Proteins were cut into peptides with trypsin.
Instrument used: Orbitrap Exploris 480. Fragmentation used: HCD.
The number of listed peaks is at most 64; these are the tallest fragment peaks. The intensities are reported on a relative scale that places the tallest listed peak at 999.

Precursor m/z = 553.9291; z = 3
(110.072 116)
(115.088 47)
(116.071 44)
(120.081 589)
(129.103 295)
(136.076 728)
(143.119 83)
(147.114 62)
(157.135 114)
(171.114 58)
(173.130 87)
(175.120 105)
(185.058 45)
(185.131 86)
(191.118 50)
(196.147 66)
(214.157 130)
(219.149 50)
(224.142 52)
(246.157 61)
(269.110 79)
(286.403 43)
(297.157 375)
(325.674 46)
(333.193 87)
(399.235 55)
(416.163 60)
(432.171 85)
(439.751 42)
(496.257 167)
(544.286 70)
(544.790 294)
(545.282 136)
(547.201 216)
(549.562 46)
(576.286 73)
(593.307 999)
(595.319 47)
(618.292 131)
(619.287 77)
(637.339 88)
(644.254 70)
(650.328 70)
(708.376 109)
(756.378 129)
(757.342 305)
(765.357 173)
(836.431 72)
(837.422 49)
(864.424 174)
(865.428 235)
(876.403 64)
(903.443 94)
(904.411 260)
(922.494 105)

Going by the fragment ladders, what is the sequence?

Taking the precursor at m/z 553.9291 with its charge of 3+, we get a neutral mass of 1658.765 Da.

y series | from C-terminus | start H2O + H+ (19.018):
y1 175.120: +156.102 = R
y3 333.193: +158.073 = a gap that fits A + S, or G + T (order open)
y4 496.257: +163.064 = Y
y5 593.307: +97.050 = P
y6 756.378: +163.071 = Y
y7 903.443: +147.065 = F
Last y ion to MH+: 756.33 = a stretch of undetermined residues

b series, N-terminal end first, starting from the mass of a proton (1.007):
b2 269.110: +268.103 = a gap that fits H + M (order open)
b3 432.171: +163.061 = Y
b4 547.201: +115.030 = D
b5 644.254: +97.053 = P
b6 757.342: +113.088 = L/I
b7 904.411: +147.069 = F

From these steps alone: [268.103 Da]YDPLFYPY[158.073 Da]R. Mass does not tell L from I, so L stands for either.

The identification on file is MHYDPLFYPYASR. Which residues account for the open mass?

MH accounts for the 268.103 gap (calc. 268.099).
AS accounts for the 158.073 gap (calc. 158.069).
Its calculated mass is 1658.755 Da, and the precursor gives 1658.765.

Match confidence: 99%
Identified fragments:
m/z 593.307: y5
m/z 136.076: imm(Y)
m/z 120.081: imm(F)
m/z 297.157: y5++
m/z 757.342: b6
m/z 904.411: b7
m/z 547.201: b4
m/z 496.257: y4
m/z 756.378: y6
m/z 110.072: imm(H)
m/z 175.120: y1
m/z 903.443: y7
m/z 333.193: y3
m/z 432.171: b3
m/z 269.110: b2
m/z 576.286: y5-NH3
m/z 644.254: b5
m/z 416.163: HYD internal